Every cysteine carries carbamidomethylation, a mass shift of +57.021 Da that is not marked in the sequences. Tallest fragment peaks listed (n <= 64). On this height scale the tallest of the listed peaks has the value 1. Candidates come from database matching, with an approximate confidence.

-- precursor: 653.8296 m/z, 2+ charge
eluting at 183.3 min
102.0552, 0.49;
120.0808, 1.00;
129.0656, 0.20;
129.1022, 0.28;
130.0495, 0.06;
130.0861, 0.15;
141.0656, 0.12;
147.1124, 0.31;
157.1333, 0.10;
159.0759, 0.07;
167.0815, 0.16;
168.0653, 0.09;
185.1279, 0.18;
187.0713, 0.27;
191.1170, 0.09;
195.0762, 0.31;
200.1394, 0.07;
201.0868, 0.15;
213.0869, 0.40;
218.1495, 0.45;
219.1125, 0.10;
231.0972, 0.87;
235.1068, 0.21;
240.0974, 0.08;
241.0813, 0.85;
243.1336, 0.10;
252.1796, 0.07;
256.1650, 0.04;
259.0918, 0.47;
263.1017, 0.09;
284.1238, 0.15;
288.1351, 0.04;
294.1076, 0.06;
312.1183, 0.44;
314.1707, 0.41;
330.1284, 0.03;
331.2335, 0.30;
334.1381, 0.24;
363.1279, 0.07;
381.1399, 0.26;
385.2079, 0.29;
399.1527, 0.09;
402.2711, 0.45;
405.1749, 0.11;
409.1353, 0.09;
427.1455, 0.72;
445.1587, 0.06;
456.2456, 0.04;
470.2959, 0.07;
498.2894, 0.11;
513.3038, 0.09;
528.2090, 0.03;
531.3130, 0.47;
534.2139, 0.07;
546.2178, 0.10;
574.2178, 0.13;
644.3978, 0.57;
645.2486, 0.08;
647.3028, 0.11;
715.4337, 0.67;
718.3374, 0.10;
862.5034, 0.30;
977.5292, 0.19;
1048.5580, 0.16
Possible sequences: {"EQ[Deamidated]ADFAIEALAK": 0.50, "EQ[Deamidated]ADFALEALAK": 0.50}
Observed mass: 1305.645 Da
Assigned peaks under the best match: 102.06: a1, 120.08: immonium F, 129.10: y1-H2O, 130.09: y1-NH3, 147.11: y1, 157.13: int AI-CO, 159.08: int AD-CO, 185.13: int AI, 187.07: int AD, 191.12: int FA-CO, 200.14: y2-H2O, 201.09: int Q[Deamidated]A, 218.15: y2, 219.11: int FA, 231.10: a2, 235.11: int DF-CO, 241.08: b2-H2O, 243.13: int IE, 256.17: int ALA, 259.09: b2, 263.10: int DF, 312.12: b3-H2O, 314.17: int AIE, 330.13: b3, 331.23: y3, 334.14: int ADF, 385.21: int AIEA, 402.27: y4, 405.17: int ADFA, 427.15: b4-H2O, 445.16: b4, 513.30: y5-H2O, 531.31: y5, 574.22: b5-H2O, 644.40: y6, 645.25: b6-H2O, 715.43: y7, 862.50: y8, 977.53: y9, 1048.56: y10

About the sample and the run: The sample comes from Homo sapiens. Experimental condition: material: eutopic endometrial stromal cells; clinical group: control (no endometriosis); method: SILAC spike-in standard, Q Exactive LC-MS/MS. The digestion used trypsin. These are HCD spectra.